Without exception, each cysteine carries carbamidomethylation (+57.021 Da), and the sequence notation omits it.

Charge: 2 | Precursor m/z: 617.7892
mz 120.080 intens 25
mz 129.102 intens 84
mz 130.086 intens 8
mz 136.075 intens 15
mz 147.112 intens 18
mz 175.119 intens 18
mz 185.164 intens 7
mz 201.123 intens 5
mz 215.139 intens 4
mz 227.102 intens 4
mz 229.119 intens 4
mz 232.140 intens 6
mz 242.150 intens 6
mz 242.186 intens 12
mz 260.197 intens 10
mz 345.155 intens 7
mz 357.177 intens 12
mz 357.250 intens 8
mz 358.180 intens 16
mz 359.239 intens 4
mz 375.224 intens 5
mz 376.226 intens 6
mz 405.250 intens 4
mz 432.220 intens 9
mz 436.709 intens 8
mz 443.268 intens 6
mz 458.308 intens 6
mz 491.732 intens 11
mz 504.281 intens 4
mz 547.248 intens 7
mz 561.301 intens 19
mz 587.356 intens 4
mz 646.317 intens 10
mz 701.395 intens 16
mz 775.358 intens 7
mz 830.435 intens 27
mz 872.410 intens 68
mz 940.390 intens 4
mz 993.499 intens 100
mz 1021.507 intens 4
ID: FSQPEVDAEGR
Probability correct: 99%
Modifications: none
Calculated mass: 1233.5626 Da
Error: +1.0 ppm
Matched intensity: 29%
Ions assigned: imm F at 120.080 | y1 at 175.119 | y2 at 232.140 | b3-H2O at 345.155 | y4 at 432.220 | y8++ at 436.709 | y9-H2O++ at 491.732 | y5 at 547.248 | y6 at 646.317 | y7 at 775.358 | y8 at 872.410

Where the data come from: Experimental condition: organism: Meandrina meandrites; material: coral nubbin (tissue with skeleton). Proteins were subjected to digestion with trypsin. Recorded on Orbitrap Fusion Lumos.